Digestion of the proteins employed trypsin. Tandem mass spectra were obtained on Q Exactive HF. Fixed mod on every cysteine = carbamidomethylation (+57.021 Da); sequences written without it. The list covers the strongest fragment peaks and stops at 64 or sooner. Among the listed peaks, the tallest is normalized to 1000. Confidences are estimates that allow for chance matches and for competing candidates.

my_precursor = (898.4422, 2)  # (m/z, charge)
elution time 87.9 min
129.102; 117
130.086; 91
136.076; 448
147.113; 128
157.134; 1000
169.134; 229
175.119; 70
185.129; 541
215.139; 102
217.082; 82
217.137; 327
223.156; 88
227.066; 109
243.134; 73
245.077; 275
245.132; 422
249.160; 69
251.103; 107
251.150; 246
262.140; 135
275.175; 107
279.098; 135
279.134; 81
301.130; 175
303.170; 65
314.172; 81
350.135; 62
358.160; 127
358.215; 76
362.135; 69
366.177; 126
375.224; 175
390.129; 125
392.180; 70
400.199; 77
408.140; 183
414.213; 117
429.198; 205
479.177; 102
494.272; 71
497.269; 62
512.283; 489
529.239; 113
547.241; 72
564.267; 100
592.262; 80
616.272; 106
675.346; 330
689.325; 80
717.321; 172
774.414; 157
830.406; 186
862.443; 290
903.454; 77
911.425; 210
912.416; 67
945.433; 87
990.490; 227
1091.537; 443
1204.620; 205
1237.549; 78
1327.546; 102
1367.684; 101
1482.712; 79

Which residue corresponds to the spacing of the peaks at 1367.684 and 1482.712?
Here the gap is 115.028, a match for aspartate (D) with its residue mass of 115.027.

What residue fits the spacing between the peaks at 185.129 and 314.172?
gap=129.043; residue=glutamate (E); residue mass=129.043

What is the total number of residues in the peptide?
The peptide is 15 residues long.

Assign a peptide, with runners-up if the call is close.
AIEDYLTSEVYHLDK (prob. 0.99)

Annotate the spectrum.
129.102: y1-H2O | 130.086: y1-NH3 | 136.076: imm Y | 147.113: y1 | 157.134: a2 | 185.129: b2 | 215.139: int. LT | 217.082: int. SE | 223.156: int. HL-CO | 227.066: int. ED-H2O | 243.134: int. IE | 245.077: int. ED | 251.103: int. DY-CO | 251.150: int. HL | 262.140: y2 | 279.098: int. DY | 301.130: int. YH | 314.172: b3 | 358.160: int. IED | 366.177: int. HLD | 375.224: y3 | 390.129: int. EDY-H2O | 392.180: int. DYL | 400.199: int. VYH | 408.140: int. EDY | 414.213: int. YHL | 429.198: b4 | 494.272: y4-H2O | 512.283: y4 | 529.239: int. EVYH | 564.267: a5 | 592.262: b5 | 675.346: y5 | 774.414: y6 | 903.454: y7 | 990.490: y8 | 1091.537: y9 | 1204.620: y10 | 1367.684: y11 | 1482.712: y12

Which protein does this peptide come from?
Phosphoglucomutase (pgcA, Q99RE2), residues 480 to 494.